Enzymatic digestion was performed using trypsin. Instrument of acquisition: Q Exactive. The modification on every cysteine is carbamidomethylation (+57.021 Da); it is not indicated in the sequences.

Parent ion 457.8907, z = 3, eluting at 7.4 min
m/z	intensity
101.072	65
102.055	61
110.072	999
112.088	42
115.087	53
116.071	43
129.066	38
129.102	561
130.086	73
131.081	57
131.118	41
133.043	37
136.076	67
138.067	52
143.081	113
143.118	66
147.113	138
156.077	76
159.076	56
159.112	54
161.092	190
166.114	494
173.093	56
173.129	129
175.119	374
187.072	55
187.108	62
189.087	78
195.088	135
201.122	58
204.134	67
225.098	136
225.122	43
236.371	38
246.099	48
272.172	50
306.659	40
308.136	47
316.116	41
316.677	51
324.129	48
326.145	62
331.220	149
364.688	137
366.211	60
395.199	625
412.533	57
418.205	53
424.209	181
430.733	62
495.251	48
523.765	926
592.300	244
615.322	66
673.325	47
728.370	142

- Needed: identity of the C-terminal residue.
  R = arginine.

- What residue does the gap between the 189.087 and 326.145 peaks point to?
  They sit 137.058 apart, and that matches histidine (H) (residue mass 137.059).

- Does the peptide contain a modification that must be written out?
  Yes, this peptide carries deamidation on N10.

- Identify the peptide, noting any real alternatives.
    TSHGEEVSVN[Deamidated]RR (confidence 99%)

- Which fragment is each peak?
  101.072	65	?
102.055	61	immonium E
110.072	999	immonium H
112.088	42	immonium R-NH3
115.087	53	?
116.071	43	?
129.066	38	?
129.102	561	?
130.086	73	?
131.081	57	?
131.118	41	?
133.043	37	?
136.076	67	?
138.067	52	?
143.081	113	?
143.118	66	?
147.113	138	?
156.077	76	?
159.076	56	internal-GE-CO
159.112	54	internal-VS-CO
161.092	190	a2
166.114	494	y2++
173.093	56	?
173.129	129	?
175.119	374	y1
187.072	55	internal-GE
187.108	62	internal-VS
189.087	78	b2
195.088	135	internal-HG
201.122	58	?
204.134	67	?
225.098	136	internal-SH
225.122	43	?
236.371	38	?
246.099	48	?
272.172	50	?
306.659	40	?
308.136	47	b3-H2O
316.116	41	internal-GEE
316.677	51	y5++
324.129	48	internal-HGE
326.145	62	b3
331.220	149	y2
364.688	137	?
366.211	60	y6++
395.199	625	y10+++
412.533	57	?
418.205	53	?
424.209	181	y11+++
430.733	62	y7++
495.251	48	y8++
523.765	926	y9++
592.300	244	y10++
615.322	66	y5-NH3
673.325	47	?
728.370	142	?